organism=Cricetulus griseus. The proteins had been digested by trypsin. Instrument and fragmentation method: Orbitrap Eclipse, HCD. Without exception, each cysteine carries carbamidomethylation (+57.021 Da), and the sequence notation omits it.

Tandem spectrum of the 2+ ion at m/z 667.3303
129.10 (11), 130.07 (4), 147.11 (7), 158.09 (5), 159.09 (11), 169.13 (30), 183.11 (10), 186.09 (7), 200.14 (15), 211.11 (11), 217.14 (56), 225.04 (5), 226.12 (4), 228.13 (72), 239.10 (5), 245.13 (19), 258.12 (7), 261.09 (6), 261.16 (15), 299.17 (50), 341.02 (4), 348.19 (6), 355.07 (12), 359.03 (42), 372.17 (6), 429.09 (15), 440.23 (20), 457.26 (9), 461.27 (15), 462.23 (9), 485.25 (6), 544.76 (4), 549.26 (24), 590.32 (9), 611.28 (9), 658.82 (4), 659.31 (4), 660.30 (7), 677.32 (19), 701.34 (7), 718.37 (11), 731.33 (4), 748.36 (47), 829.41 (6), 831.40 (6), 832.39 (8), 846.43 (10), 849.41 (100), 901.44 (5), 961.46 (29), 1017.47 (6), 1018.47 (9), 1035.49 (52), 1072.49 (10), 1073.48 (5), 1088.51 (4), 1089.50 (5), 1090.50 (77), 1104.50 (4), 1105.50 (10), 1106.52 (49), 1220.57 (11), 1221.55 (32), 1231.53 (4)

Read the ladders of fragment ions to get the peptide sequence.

Precursor record: m/z 667.3303 | charge 2+ | neutral mass 1332.646 Da.

y series, reading in from the C-terminus, initial value water plus a proton (19.018):
y1 147.11: +128.09 = K
y2 261.16: +114.05 = N
y3 348.19: +87.03 = S
y4 462.23: +114.04 = N
y5 549.26: +87.03 = S
y6 677.32: +128.06 = Q
y7 748.36: +71.04 = A
y8 849.41: +101.05 = T
y9 1035.49: +186.08 = W
y10 1106.52: +71.03 = A
y11 1220.57: +114.05 = N
Step from the final y ion to the whole peptide (MH+): 113.08 = L/I

From the N-terminus, the b series, with one proton (1.007) as its origin:
b2 228.13: +227.12 = a mass that would fit A + R, or L/I + N, or Q + V
b3 299.17: +71.04 = A
b4 485.25: +186.08 = W

INAWTAQSNSNK is the matched peptide, and its calculated mass is 1332.642 Da. Telling L from I takes more than these masses.

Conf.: high, 99%
Peaks accounted for:
147.11 → y1
261.16 → y2
348.19 → y3
462.23 → y4
549.26 → y5
677.32 → y6
748.36 → y7
849.41 → y8
1035.49 → y9
1106.52 → y10
1220.57 → y11
228.13 → b2
299.17 → b3
485.25 → b4
129.10 → y1-H2O
659.31 → y6-H2O
660.30 → y6-NH3
731.33 → y7-NH3
831.40 → y8-H2O
832.39 → y8-NH3
1017.47 → y9-H2O
1018.47 → y9-NH3
1088.51 → y10-H2O
1089.50 → y10-NH3
544.76 → y10-H2O++
211.11 → b2-NH3
200.14 → a2
457.26 → a4
658.82 → precursor-NH3++
158.09 → internal NA-CO
186.09 → internal NA
258.12 → internal AW
372.17 → internal NAW
159.09 → immonium W
Probable second peptide in the scan: IMEDQQESLNK (2+, m/z 667.82): b2 245.13, y4 461.27, y5 590.32, y6 718.37, y7 846.43, y8 961.46, y9 1090.50, y10 1221.55